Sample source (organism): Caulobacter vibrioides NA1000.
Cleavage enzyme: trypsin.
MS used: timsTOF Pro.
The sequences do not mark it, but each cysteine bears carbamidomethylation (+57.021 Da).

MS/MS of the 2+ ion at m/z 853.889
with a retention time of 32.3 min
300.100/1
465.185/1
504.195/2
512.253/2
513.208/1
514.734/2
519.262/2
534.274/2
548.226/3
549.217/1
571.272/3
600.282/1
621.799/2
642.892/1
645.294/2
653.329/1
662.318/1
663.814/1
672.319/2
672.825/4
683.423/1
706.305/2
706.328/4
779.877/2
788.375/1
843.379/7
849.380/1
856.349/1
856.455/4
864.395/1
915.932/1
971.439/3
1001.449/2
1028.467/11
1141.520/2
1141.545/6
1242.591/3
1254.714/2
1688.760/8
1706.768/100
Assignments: 1706.768: p, 1028.467: y9, 843.379: y7, 1141.545: y10, 706.328: y6, 571.272: y10(2+), 971.439: y8, 548.226: b5-18, 1242.591: y11, 1001.449: b9, 621.799: y11(2+), 514.734: y9(2+), 534.274: y4, 672.319: y12(2+), 864.395: b8, 663.814: y12-17(2+), 465.185: b4, 788.375: y14(2+)
Suggested sequence: MTMTTLGQHGDDMLR
Confidence in the match: 0.99
Modified residues: none
Formula: C68H115N21O24S3
Monoisotopic mass: 1705.7586 Da
Share of listed intensity explained: 78%
Cleavages seen: 9 of 14
Protein match: D-xylose 1-dehydrogenase (CCNA_01345, A0A0H3C943)
Order not shown by the fragments: T2-M3, G10-D11, D12-R15